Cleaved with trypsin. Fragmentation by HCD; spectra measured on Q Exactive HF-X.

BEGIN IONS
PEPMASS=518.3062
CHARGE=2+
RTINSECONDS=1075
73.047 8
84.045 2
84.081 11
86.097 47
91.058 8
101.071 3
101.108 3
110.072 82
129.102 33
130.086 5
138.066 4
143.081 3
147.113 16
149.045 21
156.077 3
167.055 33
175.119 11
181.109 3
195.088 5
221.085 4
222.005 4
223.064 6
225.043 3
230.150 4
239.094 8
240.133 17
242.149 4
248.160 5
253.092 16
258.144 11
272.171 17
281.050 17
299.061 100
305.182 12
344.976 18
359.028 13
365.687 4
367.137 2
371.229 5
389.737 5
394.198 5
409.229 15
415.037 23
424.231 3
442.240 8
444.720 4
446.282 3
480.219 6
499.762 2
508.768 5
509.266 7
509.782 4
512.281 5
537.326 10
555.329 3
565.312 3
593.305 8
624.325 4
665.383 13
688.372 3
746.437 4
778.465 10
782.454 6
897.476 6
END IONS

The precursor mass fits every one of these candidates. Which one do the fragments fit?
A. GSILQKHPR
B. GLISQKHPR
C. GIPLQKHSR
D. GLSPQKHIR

Choice A, GSILQKHPR. Counting the matched b and y ions gives 10 for A, 6 for B, 1 for C and 4 for D.

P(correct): 0.99
Peaks accounted for: 84.045 is immonium Q-NH3 | 84.081 is immonium K-NH3 | 86.097 is immonium L/I | 101.071 is immonium Q | 101.108 is immonium K | 110.072 is immonium H | 175.119 is y1 | 230.150 is a3 | 240.133 is b3-H2O | 258.144 is b3 | 272.171 is y2 | 371.229 is b4 | 389.737 is y6(2+) | 409.229 is y3 | 446.282 is y7(2+) | 537.326 is y4 | 665.383 is y5 | 746.437 is b7-H2O | 778.465 is y6